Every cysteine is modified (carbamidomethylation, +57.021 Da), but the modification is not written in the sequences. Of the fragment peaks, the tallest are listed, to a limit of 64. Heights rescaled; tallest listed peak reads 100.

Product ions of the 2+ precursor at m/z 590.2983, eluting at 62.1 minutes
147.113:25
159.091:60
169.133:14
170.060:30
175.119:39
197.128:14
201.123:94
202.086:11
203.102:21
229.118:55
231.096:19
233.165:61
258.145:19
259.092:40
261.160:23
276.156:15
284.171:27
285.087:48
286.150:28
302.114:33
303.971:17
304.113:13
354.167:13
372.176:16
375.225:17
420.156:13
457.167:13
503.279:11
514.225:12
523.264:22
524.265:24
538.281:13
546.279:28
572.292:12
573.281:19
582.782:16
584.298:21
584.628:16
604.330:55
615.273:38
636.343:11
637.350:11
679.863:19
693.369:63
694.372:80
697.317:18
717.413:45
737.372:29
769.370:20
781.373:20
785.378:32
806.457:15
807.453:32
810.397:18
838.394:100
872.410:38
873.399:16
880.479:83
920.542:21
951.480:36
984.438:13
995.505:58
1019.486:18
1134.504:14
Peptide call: DLLGGGIDYEK
Confidence in the match: almost certain
Modifications: none; Monoisotopic mass: 1178.5819 Da; Precursor mass error: +0.1 ppm; From protein: COMM domain-containing protein 4 (COMMD4, Q5E9V6); Protein positions: 40-50; Protein's organism: Bos taurus; Order not shown by the fragments: D1-L2, G5-Y9
What each peak is: y1 (147.113) | a2 (201.123) | b2 (229.118) | y2-H2O (258.145) | y2 (276.156) | y6-NH3++ (354.167) | y7 (781.373) | y8 (838.394) | y9 (951.480)
Probable co-eluting peptide: IFTSDADFSGITDDHK, 3+, precursor 590.27. Ions: b2 (261.160) | y2 (284.171) | y4 (514.225) | y5 (615.273) | y7 (785.378) | y8 (872.410) | b9 (984.438) | y9 (1019.486) | y10 (1134.504)

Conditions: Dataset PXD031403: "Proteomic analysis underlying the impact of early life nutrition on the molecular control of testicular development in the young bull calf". Material from Bos taurus was analysed. Sample details: material: testes parenchyma. The digesting enzyme was trypsin. Instrument used: Q Exactive. Fragmentation used: HCD.